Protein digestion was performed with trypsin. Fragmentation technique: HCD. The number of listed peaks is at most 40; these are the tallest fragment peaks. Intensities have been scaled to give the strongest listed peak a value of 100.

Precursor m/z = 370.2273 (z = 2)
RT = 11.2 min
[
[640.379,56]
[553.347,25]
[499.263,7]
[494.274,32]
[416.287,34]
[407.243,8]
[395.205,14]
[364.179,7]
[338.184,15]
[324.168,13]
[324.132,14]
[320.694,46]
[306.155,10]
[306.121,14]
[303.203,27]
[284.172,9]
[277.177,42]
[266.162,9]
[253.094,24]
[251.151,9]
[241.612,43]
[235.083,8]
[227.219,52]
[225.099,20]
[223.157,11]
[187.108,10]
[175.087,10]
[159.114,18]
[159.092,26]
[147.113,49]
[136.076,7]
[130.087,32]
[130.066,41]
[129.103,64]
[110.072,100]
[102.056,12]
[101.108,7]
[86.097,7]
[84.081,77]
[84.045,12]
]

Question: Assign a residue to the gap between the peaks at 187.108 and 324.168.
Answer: The residue mass of histidine (H) is 137.059, which matches the gap of 137.060.

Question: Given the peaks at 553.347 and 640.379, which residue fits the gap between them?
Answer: The two peaks differ by 87.032; this matches serine (S), residue mass 87.032.

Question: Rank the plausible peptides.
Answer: VSHIGVK, probability 99%

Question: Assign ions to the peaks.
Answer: 84.081 Imm-K-NH3, 86.097 Imm-L/I, 101.108 Imm-K, 110.072 Imm-H, 129.103 y1-H2O, 130.087 y1-NH3, 147.113 y1, 159.114 a2, 187.108 b2, 223.157 HI-CO internal, 225.099 SH internal, 251.151 HI internal, 277.177 y5(2+), 303.203 y3, 306.155 b3-H2O, 320.694 y6(2+), 324.168 b3, 338.184 SHI internal, 395.205 SHIG internal, 407.243 HIGV internal, 416.287 y4, 494.274 b5, 553.347 y5, 640.379 y6